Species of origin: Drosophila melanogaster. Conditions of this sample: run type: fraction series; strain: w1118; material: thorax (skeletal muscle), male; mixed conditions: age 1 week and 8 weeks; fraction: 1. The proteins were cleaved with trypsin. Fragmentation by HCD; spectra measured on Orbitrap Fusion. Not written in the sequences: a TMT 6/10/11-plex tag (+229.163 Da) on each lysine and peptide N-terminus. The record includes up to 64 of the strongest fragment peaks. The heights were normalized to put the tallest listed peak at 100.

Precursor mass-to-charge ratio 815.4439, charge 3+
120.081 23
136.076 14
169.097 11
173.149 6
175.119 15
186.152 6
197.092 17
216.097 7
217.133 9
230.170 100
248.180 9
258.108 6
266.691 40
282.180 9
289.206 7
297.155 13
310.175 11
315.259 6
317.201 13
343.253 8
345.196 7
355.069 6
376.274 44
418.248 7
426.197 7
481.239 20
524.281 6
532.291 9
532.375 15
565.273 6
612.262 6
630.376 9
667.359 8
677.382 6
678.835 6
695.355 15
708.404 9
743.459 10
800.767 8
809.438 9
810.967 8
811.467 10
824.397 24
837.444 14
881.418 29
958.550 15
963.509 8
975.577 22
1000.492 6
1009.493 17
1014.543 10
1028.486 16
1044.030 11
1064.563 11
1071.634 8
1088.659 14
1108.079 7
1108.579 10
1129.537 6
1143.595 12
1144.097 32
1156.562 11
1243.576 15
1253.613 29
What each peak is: 376.274 (y1 +K), 532.375 (y2 +R), 266.691 (y2 2+), 975.577 (y6), 1088.659 (y7 +L), 810.967 (y12 2+), 1064.563 (y17 2+), 317.201 (b1 +S), 418.248 (b2 +T), 532.291 (b4 +GG), 695.355 (b5 +Y), 824.397 (b6 +E), 881.418 (b7 +G), 1028.486 (b8 +F), 1129.537 (b9 +T), 1243.576 (b10 +N), 630.376 (y3-NH3), 743.459 (y4-NH3), 958.550 (y6-NH3), 1071.634 (y7-NH3), 289.206 (a1), 667.359 (a5), 1000.492 (a8), 809.438 (prec-H2O 3+), 216.097 (internal TN), 120.081 (immonium F), 136.076 (immonium Y), 230.170 (whole tag), 811.467 (y12 2+ iso1)
Suggested sequence: STGGYEGFTNLLSQIDRK, 99%
Mods: only the fixed ones | Elemental formula: C102[13C]8H176N26[15N]2O34 | Precursor error: -0.6 ppm | Explained intensity: 58% | Backbone bonds with an ion: 13 of 17 | Observed mass: 2443.310 Da